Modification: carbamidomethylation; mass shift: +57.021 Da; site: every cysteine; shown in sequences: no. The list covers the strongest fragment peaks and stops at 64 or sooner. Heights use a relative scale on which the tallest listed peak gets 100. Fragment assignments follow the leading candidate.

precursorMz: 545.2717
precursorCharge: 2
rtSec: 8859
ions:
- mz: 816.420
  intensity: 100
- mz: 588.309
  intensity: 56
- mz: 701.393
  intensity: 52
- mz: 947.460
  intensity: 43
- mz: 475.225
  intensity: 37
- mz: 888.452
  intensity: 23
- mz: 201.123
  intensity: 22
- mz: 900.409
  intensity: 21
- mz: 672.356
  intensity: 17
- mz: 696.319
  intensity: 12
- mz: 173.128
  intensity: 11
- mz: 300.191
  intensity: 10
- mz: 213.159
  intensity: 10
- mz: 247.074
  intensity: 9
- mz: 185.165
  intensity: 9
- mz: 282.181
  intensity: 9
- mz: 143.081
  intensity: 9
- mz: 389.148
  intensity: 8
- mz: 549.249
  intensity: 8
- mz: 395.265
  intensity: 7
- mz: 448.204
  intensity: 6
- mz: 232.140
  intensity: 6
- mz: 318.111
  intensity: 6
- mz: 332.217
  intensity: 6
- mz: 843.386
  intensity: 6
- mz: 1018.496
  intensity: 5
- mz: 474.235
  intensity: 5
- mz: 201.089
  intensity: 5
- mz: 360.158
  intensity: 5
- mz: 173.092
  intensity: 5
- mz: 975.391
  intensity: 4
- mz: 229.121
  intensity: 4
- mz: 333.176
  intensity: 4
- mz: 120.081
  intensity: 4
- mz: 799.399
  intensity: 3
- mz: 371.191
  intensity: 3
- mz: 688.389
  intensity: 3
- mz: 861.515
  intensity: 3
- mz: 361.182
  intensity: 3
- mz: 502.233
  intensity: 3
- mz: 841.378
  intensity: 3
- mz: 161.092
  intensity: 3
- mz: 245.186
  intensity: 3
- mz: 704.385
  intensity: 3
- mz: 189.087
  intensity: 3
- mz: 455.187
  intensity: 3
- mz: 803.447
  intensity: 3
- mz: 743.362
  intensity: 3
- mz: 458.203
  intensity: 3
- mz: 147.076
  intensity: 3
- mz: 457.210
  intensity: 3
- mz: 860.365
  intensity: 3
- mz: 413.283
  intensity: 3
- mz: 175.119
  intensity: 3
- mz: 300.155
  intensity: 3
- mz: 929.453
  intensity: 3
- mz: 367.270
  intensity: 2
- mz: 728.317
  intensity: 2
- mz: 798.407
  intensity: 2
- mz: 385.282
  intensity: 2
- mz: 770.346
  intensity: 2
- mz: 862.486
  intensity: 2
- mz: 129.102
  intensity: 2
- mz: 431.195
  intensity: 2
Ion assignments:
| m/z | ion |
|---|---|
| 175.119 | y1+ +R |
| 232.140 | y2+ +G |
| 361.182 | y3+ +E |
| 475.225 | y4+ +N |
| 588.309 | y5+ +I |
| 701.393 | y6+ +L |
| 816.420 | y7+ +D |
| 947.460 | y8+ +M |
| 474.235 | y8++ |
| 1018.496 | y9+ +A |
| 143.081 | b2+ +AA |
| 389.148 | b4+ +MD |
| 502.233 | b5+ +L |
| 458.203 | y4-NH3+ |
| 798.407 | y7-H2O+ |
| 799.399 | y7-NH3+ |
| 929.453 | y8-H2O+ |
| 841.378 | b8-NH3+ |
| 247.074 | internal-MD |
| 318.111 | internal-AMD |
| 360.158 | internal-MDL |
| 431.195 | internal-AMDL |
Match: AAMDLINEGR 99%
Mods: none
Calculated monoisotopic mass: 1088.5284 Da
Explained intensity: 59%
Backbone bonds with an ion: 9 of 9
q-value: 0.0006
Protein match: Phosphoenolpyruvate carboxykinase [GTP] (pckG, A0A0V8RYG4)
Protein positions: 166-175
Organism: Schaalia odontolytica
Observed mass: 1088.529 Da
Termini: one end was not made by the enzyme

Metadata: Organism(s): Schaalia odontolytica. Experimental condition: material: cell wall; medium: brain heart infusion (BHI) broth; time: 24 h growth; extract: mutanolysin-released cell wall proteins. The protease used was trypsin. The experiment used Orbitrap Fusion as its mass spectrometer.